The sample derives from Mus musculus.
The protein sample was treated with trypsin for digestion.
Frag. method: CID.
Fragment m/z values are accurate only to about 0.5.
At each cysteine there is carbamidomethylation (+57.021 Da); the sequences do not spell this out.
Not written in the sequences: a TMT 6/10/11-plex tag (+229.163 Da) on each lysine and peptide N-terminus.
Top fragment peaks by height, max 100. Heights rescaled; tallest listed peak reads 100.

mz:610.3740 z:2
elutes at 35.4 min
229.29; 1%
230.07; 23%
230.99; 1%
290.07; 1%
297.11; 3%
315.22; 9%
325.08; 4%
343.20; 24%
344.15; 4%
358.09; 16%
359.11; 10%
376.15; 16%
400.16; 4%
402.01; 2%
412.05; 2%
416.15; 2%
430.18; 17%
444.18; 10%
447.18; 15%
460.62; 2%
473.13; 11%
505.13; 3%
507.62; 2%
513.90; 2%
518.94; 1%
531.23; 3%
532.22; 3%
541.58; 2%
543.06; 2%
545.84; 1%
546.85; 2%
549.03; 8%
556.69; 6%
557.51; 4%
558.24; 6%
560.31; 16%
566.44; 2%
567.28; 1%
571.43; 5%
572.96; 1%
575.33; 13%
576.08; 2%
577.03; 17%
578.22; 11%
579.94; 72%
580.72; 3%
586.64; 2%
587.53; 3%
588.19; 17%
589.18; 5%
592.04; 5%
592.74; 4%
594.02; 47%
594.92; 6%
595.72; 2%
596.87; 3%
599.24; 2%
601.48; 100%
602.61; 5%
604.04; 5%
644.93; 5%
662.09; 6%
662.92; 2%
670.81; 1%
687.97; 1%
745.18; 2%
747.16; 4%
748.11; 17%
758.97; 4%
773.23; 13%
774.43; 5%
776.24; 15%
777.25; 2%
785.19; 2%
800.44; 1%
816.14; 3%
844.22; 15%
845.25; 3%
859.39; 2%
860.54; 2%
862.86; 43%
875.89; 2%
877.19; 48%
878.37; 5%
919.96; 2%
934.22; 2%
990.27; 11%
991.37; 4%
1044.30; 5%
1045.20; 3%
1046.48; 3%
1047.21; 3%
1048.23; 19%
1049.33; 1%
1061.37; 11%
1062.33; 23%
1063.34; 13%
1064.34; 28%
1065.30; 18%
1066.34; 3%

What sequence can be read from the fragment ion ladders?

Precursor m/z 610.3740, charge 2+, neutral mass 1218.733 Da.

y ladder (C-terminus first), start = water + proton (19.018):
y1 376.15: +357.13 = K(+229.16)
y2 447.18: +71.03 = A
y3 575.33: +128.15 = Q
y5 776.24: +200.91 = a gap consistent with N + S
y6 877.19: +100.95 = T
Intact peptide (MH+) less the final y ion: 342.55 = L/I with the terminal +229.16

b ions: N-terminus first, starting mass one proton (1.007):
b1 343.20: +342.19 = L/I with the terminal +229.16
b2 444.18: +100.98 = T
b ion 773.23: +329.05 = an open gap
b ion 844.22: +70.99 = A
Step from the final b ion to the whole peptide (MH+ - H2O): 357.51 = K(+229.16)

Reading, N- to C-terminus: LT(200.91 Da)QAK (unresolved stretches are given as masses). I and L are not distinguished.

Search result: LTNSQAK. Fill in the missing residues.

Gap 200.91 -> NS (201.075)
The whole peptide comes to 1218.734 Da, against 1218.733 measured.

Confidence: high, 98%
Annotated peaks: {"y(1)": 376.15, "y(2)": 447.18, "y(3)": 575.33, "y(5)": 776.24, "y(6)": 877.19, "b(1)": 343.20, "b(2)": 444.18, "b(5)": 773.23, "b(6)": 844.22, "y(1)-18": 358.09, "y(6)-18": 859.39, "a(1)": 315.22, "y(2)-17 or y(6)-18^2": 430.18, "prec-18^2": 601.48, "y(5) iso1": 777.25, "b(6) iso1": 845.25, "y(6) iso1": 878.37}